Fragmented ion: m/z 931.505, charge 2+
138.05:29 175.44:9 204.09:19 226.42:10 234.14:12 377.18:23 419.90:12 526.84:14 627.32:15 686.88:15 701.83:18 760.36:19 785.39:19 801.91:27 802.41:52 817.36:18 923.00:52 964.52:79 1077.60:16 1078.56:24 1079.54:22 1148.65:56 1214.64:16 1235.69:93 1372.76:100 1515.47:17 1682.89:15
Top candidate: AGFTLHSAIHQARPDIK, 90%
Molecular formula: C83H132N26O23
Calculated monoisotopic mass: 1860.9959 Da
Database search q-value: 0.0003
Protein: ADD (MEDL_12448, A0A8S3QPR8)
Location: 205-221
Organism: Mytilus edulis
Precursor neutral mass: 1860.995 Da
Order taken from the database: A1-T4, H10-D15, I16-K17
Annotation:
1372.76  y12
1235.69  y11
964.52  y8
1148.65  y10
923.00  precursor-NH3^2
802.41  b15^2 M+1
801.91  b15^2
377.18  b4
785.39  b8
1077.60  y9
627.32  b6
686.88  y12^2

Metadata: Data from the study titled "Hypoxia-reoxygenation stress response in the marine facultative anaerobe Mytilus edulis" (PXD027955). The sample under study is from Mytilus edulis. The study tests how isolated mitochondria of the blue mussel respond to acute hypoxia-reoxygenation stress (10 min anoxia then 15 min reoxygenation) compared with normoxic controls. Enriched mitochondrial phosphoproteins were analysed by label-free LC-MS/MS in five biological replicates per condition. Conditions of this sample: material: digestive gland mitochondria; extract: phosphoprotein enrichment; treatment: hypoxia-reoxygenation (10 min anoxia, 15 min reoxygenation). The digest was prepared with trypsin. Note that the instrument was Q Exactive.